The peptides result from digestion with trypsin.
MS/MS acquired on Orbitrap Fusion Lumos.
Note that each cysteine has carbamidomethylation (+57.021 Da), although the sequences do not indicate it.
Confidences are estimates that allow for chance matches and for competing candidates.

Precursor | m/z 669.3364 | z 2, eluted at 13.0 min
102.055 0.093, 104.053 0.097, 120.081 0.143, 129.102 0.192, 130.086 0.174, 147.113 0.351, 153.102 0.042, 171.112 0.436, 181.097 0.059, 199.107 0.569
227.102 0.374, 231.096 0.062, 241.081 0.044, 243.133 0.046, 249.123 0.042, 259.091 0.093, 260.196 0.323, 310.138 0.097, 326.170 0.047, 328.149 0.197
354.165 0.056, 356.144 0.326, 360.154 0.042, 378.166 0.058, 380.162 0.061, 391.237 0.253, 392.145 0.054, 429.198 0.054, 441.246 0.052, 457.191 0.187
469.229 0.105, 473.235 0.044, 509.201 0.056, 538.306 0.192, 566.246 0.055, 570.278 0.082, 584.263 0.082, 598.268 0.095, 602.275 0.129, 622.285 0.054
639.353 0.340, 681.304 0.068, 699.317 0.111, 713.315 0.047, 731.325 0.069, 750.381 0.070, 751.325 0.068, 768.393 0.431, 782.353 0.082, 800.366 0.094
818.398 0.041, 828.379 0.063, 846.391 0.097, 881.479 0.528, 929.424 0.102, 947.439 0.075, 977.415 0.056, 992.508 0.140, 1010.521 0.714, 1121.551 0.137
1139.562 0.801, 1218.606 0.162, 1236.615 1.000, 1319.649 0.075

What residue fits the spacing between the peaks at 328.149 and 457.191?
Gap 129.042: glutamate (E), residue mass 129.043.

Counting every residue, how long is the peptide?
It has 11 residues.

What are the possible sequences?
1) TPEELETFMLK, 0.99

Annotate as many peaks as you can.
- y1, 147.11
- y2, 260.20
- y3, 391.24
- y4, 538.31
- y5, 639.35
- y6, 768.39
- y7, 881.48
- y7++, 441.25
- y8, 1010.52
- y9, 1139.56
- y10, 1236.62
- b2, 199.11
- b3, 328.15
- b4, 457.19
- b5, 570.28
- b6, 699.32
- b7, 800.37
- b8, 947.44
- y1-H2O, 129.10
- y1-NH3, 130.09
- y6-H2O, 750.38
- y8-H2O, 992.51
- y9-H2O, 1121.55
- y10-H2O, 1218.61
- b2-H2O, 181.10
- b3-H2O, 310.14
- b6-H2O, 681.30
- b7-H2O, 782.35
- b8-H2O, 929.42
- a2, 171.11
- a4, 429.20
- internal PE, 227.10
- internal ET, 231.10
- internal EE-H2O, 241.08
- internal EL, 243.13
- internal TF, 249.12
- internal EE, 259.09
- internal PEE, 356.14
- internal ETF-H2O, 360.15
- internal ETF, 378.17
- internal TFM, 380.16
- internal PEEL, 469.23
- internal PEELE, 598.27
- Imm-E, 102.06
- Imm-M, 104.05
- Imm-F, 120.08